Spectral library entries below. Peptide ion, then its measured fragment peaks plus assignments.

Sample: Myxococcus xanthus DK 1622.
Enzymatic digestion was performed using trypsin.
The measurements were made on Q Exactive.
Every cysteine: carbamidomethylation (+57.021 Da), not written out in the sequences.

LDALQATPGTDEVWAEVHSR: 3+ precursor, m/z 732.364
1482.697;31 y_13
1385.645;10 y_12
1328.626;5 y_11
1297.539;4
1236.659;6
1227.575;12 y_10
1112.549;14 y_9
999.506;5
983.506;20 y_8
884.436;74 y_7
883.415;11 y_16-NH3(2+)
882.919;9 y_16-H2O(2+)
874.411;4
818.890;4 y_15-H2O(2+)
792.377;25 y_14(2+)
783.369;5 y_14-H2O(2+)
741.852;100 y_13(2+)
698.358;48 y_6
693.323;5 y_12(2+)
627.320;23 y_5
618.835;5
599.267;13 PGTDEV internal
571.273;5
541.301;4 b_5
500.198;17 PGTDE internal
499.255;5
498.279;22 y_4
482.179;5
472.197;5
454.185;5
449.743;5
442.723;5 y_7(2+)
434.209;5 y_7-NH3(2+)
428.215;10 DALQ internal
413.240;10 b_4
411.186;4
399.210;24 y_3
385.245;14 a_4
371.154;21 PGTD internal
367.236;9
353.146;6
315.131;8
313.187;12 ALQ internal
300.155;94 b_3
284.123;7
283.140;7
272.160;6 a_3
262.151;15 y_2
256.129;10 TPG internal
254.150;4
242.150;14 LQ internal
229.118;67 b_2
201.123;13 a_2
200.103;11 QA internal
187.071;8 DA internal
185.129;9 AL internal
183.113;6
183.077;5
175.119;11 y_1
173.092;4 AT internal
159.092;17 immonium W
159.077;4 GT internal
157.133;10 AL-CO internal
155.081;8 PG internal
Certainty: 0.99

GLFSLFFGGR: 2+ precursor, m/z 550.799
930.486;19 y_8
783.412;32 y_7
696.380;25 y_6
583.303;44 y_5
436.229;8 y_4
308.183;20
289.162;7 y_3
273.160;5
239.095;7
227.526;8
226.180;6
175.119;11 y_1
171.113;26 b_2
143.118;48 a_2
129.102;19
120.081;100 immonium F
90.056;6
86.097;57 immonium L/I
84.082;5
Certainty: 0.99

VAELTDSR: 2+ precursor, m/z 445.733
801.403;2
791.390;9 y_7
720.351;14 y_6
702.342;3 y_6-H2O
591.310;11 y_5
478.225;7 y_4
429.091;3
401.202;2
377.177;3 y_3
359.028;100
347.203;1
342.997;6
342.668;1
341.018;6
324.987;2
300.155;4 b_3
262.151;23 y_2
245.124;1 y_2-NH3
240.133;2
239.615;2 y_4(2+)
227.023;1
225.123;1
225.043;7
223.064;4
216.098;1
215.139;3 LT internal
201.087;5 AE internal
197.129;3 LT-H2O internal
185.165;1
175.119;4 y_1
173.092;2 AE-CO internal
171.113;22 b_2
168.055;2
167.055;33
158.092;1 y_1-NH3
157.133;1
149.045;5
143.118;26 a_2
129.102;10
129.066;1
120.081;6
110.072;3
102.055;5 immonium E
101.071;1
92.058;1
91.058;41
86.097;13 immonium L/I
84.081;3
84.045;3 immonium E-H2O
74.061;5 immonium T
73.048;13
72.082;54 immonium V
70.066;4
66.741;1
66.737;3
Certainty: 0.99